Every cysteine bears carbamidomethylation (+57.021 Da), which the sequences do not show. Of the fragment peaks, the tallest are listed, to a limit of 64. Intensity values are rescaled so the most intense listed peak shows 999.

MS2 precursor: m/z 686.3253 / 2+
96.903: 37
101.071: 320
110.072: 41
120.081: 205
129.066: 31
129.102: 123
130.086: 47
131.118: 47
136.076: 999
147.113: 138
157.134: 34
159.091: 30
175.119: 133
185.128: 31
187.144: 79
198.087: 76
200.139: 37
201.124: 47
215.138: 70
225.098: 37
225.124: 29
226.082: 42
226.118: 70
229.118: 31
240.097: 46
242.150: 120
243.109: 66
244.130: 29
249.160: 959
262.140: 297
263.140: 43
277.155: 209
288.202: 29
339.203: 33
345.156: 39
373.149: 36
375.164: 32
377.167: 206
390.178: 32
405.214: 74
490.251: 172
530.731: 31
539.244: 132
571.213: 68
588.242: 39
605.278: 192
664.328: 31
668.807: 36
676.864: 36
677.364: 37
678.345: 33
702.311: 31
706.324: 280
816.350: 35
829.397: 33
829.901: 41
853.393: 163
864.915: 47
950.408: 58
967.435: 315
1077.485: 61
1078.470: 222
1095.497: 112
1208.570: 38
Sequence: YLQNFTDIDDK
Confidence in the match: confident
PTMs: none
Calculated monoisotopic mass: 1370.6354 Da
Error: +0.5 ppm
Matched intensity: 79%
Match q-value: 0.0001
Residues the ladder does not order: none
Marked peaks:
96.903: 37 n/a
101.071: 320 imm Q
110.072: 41 n/a
120.081: 205 imm F
129.066: 31 n/a
129.102: 123 y1-H2O
130.086: 47 y1-NH3
131.118: 47 n/a
136.076: 999 imm Y
147.113: 138 y1
157.134: 34 n/a
159.091: 30 n/a
175.119: 133 n/a
185.128: 31 n/a
187.144: 79 n/a
198.087: 76 n/a
200.139: 37 n/a
201.124: 47 int DI-CO
215.138: 70 n/a
225.098: 37 n/a
225.124: 29 n/a
226.082: 42 n/a
226.118: 70 n/a
229.118: 31 int DI
240.097: 46 n/a
242.150: 120 int LQ
243.109: 66 int QN
244.130: 29 y2-H2O
249.160: 959 a2
262.140: 297 y2
263.140: 43 n/a
277.155: 209 b2
288.202: 29 n/a
339.203: 33 n/a
345.156: 39 y6-NH3++
373.149: 36 n/a
375.164: 32 n/a
377.167: 206 y3
390.178: 32 int QNF
405.214: 74 b3
490.251: 172 y4
530.731: 31 n/a
539.244: 132 y9-H2O++
571.213: 68 n/a
588.242: 39 n/a
605.278: 192 y5
664.328: 31 n/a
668.807: 36 n/a
676.864: 36 n/a
677.364: 37 n/a
678.345: 33 n/a
702.311: 31 n/a
706.324: 280 y6
816.350: 35 n/a
829.397: 33 n/a
829.901: 41 n/a
853.393: 163 y7
864.915: 47 n/a
950.408: 58 y8-NH3
967.435: 315 y8
1077.485: 61 y9-H2O
1078.470: 222 y9-NH3
1095.497: 112 y9
1208.570: 38 y10

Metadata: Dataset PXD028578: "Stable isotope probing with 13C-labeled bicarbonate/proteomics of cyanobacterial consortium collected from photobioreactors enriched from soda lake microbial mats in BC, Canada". Cell pellets lysed in SDT buffer with bead beating and heating; FASP tryptic digestion; nanoLC on 50 cm PepMap C18 column, 260 min gradient, Q Exactive Plus Orbitrap; 13C/12C of peptides by Calis-p. Recorded for this sample: organism: cyanobacterial consortium (Candidatus Phormidium alkaliphilum with heterotrophic bacteria); material: cell pellet; treatment: 13C-bicarbonate (2% 13C); setting: stirred photobioreactor, 16:8 h light:dark. Enzymatic digestion was performed using trypsin. These are HCD spectra.